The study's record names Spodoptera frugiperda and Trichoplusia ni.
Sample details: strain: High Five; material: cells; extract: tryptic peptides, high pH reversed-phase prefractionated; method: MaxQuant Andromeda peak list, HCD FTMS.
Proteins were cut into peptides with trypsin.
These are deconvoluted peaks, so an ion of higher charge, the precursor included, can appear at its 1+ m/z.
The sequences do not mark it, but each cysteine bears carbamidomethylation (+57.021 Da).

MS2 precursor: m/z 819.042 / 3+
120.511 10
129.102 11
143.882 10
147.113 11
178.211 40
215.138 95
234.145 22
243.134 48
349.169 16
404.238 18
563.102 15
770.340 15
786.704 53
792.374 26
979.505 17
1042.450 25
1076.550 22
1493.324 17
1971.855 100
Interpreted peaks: {"147.113": "y1 +K", "234.145": "y2 +S", "349.169": "y3 +D", "792.374": "y7", "1971.855": "y17", "243.134": "b2 +EL", "129.102": "y1-H2O", "215.138": "a2"}
Candidate: ELLQSESPDRSEEYSLQDDSK
Confidence: strong, 90%
PTMs: none | Matched intensity: 57% | Backbone bonds with an ion: 6 of 20 | Source protein: non-specific serine/threonine protein kinase (LOC113493668, A0A7E5VGT0) | Position in protein: 98-118 | Species: Trichoplusia ni